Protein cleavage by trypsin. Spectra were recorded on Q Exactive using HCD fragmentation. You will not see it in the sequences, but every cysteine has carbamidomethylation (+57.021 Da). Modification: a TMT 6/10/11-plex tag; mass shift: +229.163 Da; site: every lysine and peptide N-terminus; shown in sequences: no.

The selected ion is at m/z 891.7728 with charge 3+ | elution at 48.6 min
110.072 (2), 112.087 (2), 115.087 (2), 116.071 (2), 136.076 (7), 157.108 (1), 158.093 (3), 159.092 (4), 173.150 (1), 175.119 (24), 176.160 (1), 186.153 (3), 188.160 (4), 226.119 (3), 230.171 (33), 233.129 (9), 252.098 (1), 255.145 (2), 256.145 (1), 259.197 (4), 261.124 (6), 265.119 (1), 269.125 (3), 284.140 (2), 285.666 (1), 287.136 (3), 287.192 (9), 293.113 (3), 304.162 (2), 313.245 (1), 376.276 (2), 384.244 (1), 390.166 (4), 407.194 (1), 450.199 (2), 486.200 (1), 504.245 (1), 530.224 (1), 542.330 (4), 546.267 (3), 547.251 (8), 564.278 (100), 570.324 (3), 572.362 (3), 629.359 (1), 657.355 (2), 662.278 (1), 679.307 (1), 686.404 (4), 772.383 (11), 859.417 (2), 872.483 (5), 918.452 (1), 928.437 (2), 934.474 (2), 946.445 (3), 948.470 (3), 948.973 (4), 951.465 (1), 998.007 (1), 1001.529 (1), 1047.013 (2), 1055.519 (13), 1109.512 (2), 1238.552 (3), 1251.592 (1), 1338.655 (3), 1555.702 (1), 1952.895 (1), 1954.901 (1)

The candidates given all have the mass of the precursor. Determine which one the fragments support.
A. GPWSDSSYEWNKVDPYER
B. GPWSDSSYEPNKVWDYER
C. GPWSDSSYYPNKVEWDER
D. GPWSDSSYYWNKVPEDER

A; GPWSDSSYEWNKVDPYER. The number of matched b and y ions is 17 for A, 12 for B, 11 for C and 11 for D.

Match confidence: high
Assigned peaks: 112.087 = immonium R-NH3, 136.076 = immonium Y, 157.108 = y1-H2O+, 158.093 = y1-NH3+, 159.092 = immonium W, 175.119 = y1+, 230.171 = cleaved tag, 233.129 = int(PY-CO), 256.145 = int(PW-CO), 259.197 = a1+, 261.124 = int(PY), 265.119 = int(YE-CO), 284.140 = int(PW), 287.136 = y2-NH3+, 287.192 = b1+, 293.113 = int(YE), 304.162 = y2+, 384.244 = b2+, 390.166 = int(PYE), 450.199 = y3-NH3+, 486.200 = int(PWSD), 542.330 = a3+, 546.267 = y4-H2O+, 547.251 = y4-NH3+, 564.278 = y4+, 570.324 = b3+, 572.362 = int(KVD), 629.359 = a4+, 657.355 = b4+, 662.278 = y5-NH3+, 679.307 = y5+, 686.404 = int(NKVD), 772.383 = b5+, 859.417 = b6+, 918.452 = a7+, 928.437 = b7-H2O+, 946.445 = b7+, 948.470 = b12++, 948.973 = b12++ 13C, 951.465 = y13++, 998.007 = b13++, 1047.013 = b14-NH3++, 1055.519 = b14++, 1109.512 = b8+, 1238.552 = b9+